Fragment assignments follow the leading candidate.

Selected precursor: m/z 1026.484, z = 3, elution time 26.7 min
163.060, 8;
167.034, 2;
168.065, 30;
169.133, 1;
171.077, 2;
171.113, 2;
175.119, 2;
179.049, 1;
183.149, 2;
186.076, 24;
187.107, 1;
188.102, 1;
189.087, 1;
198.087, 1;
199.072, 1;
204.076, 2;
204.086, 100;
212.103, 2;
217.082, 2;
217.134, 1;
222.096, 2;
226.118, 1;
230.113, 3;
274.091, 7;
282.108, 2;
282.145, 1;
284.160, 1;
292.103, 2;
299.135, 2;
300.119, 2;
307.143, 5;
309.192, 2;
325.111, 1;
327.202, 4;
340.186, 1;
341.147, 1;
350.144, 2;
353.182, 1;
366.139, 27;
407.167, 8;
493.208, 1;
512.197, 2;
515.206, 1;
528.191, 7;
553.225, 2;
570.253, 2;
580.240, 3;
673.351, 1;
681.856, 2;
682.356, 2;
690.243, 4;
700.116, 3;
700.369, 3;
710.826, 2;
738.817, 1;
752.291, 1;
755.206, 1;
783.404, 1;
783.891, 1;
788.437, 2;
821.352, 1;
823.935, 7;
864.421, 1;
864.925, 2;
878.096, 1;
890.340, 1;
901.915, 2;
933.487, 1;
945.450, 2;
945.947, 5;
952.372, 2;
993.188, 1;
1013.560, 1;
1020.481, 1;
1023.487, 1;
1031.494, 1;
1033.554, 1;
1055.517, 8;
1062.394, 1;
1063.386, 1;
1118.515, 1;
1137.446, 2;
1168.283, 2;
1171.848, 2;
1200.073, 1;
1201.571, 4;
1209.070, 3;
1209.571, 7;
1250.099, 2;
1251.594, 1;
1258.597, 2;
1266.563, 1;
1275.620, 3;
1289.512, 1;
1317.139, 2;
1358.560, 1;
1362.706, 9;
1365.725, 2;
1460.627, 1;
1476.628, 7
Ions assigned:
- y(2) +C[Carbamidomethyl]K, 307.143
- y(4) +GE, 493.208
- y(5) +S, 580.240
- y(7) +GD, 752.291
- y(9) +AE, 952.372
- y(11) +GQ, 1137.446
- y(14) +PLE, 1476.628
- y(14) 2+, 738.817
- y(17) 2+ +PTK, 901.915
- y(23) 2+, 1209.070
- b(2) +DT, 217.082
- b(10), 1031.494
- b(12) +PF, 1275.620
- y(5)-NH3 2+, 282.108
- y(23)-H2O 2+, 1200.073
- b(2)-H2O, 199.072
- b(3)-H2O, 300.119
- b(5)-H2O, 515.206
- b(12)-NH3, 1258.597
- a(2), 189.087
- precursor-H2O 3+, 1020.481
- y(23) 2+ 13C, 1209.571
ID: DTTQSKPVSSPFPTKPLEGQAEGDSGEC[Carbamidomethyl]K (fairly confident)
Elemental formula: C129H205N35O50S | Cleavages seen: 11 of 28 | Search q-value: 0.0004 | Measured neutral mass: 3076.430 Da | Residues the ladder does not order: D1-T2, T3-K6, P7-S10, P11-F12, P13-K15, P16-E18, G19-Q20, A21-E22, G23-D24, G26-E27, C28-K29

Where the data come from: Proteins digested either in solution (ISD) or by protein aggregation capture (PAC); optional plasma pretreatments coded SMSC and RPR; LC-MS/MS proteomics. enzyme=trypsin. Fragmentation mode: HCD.